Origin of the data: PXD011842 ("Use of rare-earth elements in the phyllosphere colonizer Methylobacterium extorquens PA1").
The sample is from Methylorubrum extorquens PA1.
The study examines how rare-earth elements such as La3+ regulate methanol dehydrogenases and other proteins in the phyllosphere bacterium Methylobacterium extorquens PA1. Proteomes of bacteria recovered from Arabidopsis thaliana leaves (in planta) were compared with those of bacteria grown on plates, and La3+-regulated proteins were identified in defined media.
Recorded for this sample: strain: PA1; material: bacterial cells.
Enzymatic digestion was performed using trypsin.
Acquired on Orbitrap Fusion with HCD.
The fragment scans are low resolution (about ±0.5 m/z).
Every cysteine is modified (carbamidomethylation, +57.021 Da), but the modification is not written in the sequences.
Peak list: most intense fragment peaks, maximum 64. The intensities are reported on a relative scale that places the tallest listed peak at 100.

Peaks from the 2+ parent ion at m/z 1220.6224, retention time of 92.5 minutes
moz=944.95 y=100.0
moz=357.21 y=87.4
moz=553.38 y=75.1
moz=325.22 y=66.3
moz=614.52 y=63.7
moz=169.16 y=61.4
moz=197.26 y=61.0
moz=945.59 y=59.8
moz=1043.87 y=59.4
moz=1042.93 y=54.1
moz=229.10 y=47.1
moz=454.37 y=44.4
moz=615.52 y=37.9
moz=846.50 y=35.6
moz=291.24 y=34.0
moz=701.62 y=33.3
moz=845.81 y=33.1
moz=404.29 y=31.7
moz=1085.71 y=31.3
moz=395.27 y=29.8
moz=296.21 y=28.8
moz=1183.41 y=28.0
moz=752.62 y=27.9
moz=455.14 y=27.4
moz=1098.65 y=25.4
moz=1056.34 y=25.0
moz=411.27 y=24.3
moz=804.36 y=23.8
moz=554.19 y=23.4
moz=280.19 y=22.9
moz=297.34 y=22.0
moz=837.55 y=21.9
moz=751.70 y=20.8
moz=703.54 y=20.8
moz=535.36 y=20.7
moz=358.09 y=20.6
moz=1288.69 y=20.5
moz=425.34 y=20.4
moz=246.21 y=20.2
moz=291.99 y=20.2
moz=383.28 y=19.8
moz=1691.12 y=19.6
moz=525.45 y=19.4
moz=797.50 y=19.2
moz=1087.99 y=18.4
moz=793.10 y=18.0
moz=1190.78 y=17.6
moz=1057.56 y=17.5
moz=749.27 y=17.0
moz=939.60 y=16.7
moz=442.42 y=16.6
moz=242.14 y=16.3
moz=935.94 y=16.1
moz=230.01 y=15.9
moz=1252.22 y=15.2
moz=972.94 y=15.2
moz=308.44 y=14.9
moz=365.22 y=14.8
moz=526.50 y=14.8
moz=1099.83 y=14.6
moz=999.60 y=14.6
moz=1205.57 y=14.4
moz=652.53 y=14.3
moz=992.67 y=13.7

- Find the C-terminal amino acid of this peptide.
  Lysine, i.e. K.

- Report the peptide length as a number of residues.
  The peptide has 23 residues.

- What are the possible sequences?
  VEQPVPTPSFASDPTWSPLLSGK [near certain]

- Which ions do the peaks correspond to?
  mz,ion
944.95,y18(2+)
357.21,b3
553.38,b5
614.52,y6
1042.93,y20(2+)
229.10,b2
454.37,b4
291.24,y3
701.62,y7
845.81,y16(2+)
404.29,y4
1085.71,y10
554.19,b5 M+1
535.36,b5-18
358.09,b3 M+1
525.45,a5

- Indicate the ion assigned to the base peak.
  m/z 944.95 is identified as y18(2+), representing the last 18 residues (PTPSFASDPTWSPLLSGK), charge 2+.

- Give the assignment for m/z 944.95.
  The peak at m/z 944.95 is y18(2+): the last 18 residues (PTPSFASDPTWSPLLSGK), charge 2+.

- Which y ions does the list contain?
  y3, y4, y6, y7, y10, y16, y18 and y20.